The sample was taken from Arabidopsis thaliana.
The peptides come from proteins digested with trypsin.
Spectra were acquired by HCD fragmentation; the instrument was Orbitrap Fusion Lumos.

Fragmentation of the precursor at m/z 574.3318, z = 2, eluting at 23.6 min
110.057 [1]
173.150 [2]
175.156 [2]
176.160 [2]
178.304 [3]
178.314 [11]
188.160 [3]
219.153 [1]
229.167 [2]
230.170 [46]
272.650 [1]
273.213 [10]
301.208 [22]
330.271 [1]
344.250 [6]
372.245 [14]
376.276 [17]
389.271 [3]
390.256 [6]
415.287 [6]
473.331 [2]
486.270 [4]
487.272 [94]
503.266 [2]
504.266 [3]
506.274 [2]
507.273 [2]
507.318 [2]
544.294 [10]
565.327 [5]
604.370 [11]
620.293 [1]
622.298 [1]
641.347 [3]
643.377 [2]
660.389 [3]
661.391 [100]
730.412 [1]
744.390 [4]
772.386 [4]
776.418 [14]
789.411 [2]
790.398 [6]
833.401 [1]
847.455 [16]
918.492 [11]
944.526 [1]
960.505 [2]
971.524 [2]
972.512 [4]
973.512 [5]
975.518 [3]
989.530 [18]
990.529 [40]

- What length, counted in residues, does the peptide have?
  It contains 7 residues.

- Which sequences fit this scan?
  1) (+229.16)-AAN(+0.98)GPMK(+229.16)	very strong

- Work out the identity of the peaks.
    376.28 y1+
  507.32 y2+
  604.37 y3+
  661.39 y4+
  776.42 y5+
  847.46 y6+
  301.21 b1+
  372.25 b2+
  487.27 b3+
  544.29 b4+
  641.35 b5+
  772.39 b6+
  643.38 y4-H2O+
  273.21 a1+
  344.25 a2+
  744.39 a6+
  565.33 precursor-H2O++
  230.17 tag ion